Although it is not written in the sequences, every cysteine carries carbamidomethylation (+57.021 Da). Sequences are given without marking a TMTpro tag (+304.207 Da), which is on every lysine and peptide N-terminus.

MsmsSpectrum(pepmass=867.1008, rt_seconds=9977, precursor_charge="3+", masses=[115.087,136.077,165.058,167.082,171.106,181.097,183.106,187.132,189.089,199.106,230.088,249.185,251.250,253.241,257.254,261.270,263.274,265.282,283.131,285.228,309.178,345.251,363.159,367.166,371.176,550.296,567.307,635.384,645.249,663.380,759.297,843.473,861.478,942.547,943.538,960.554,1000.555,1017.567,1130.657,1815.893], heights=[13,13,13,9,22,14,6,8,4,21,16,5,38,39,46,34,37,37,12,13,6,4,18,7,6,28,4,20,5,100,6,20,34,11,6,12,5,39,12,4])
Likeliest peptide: MNIPTVGIVDTNCNPCLITY [strong, 90%]
Modifications: only the fixed ones; Calculated monoisotopic mass: 2598.2817 Da; Precursor mass error: -0.4 ppm; Share of listed intensity explained: 47%; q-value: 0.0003; Observed mass: 2598.281 Da; Order not shown by the fragments: M1-N2, P4-T5, V9-I18, T19-Y20
Peak assignments: 283.131 is y2, 550.296 is b2, 663.380 is b3, 861.478 is b5, 960.554 is b6, 1017.567 is b7, 1130.657 is b8, 843.473 is b5-H2O, 942.547 is b6-H2O, 1000.555 is b7-NH3, 1815.893 is b14-H2O, 635.384 is a3, 181.097 is PT-H2O internal, 199.106 is PT internal, 371.176 is PCL internal, 136.077 is Y immonium

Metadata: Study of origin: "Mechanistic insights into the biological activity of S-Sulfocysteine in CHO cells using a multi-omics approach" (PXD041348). Organism of origin: Cricetulus griseus. Conditions of this sample: run type: fraction series; strain: CHO-K1 GS; material: cells; extract: tryptic peptides, high pH reversed-phase fraction; fraction: fraction 3. The protein sample was treated with trypsin for digestion. Instrument: timsTOF Pro.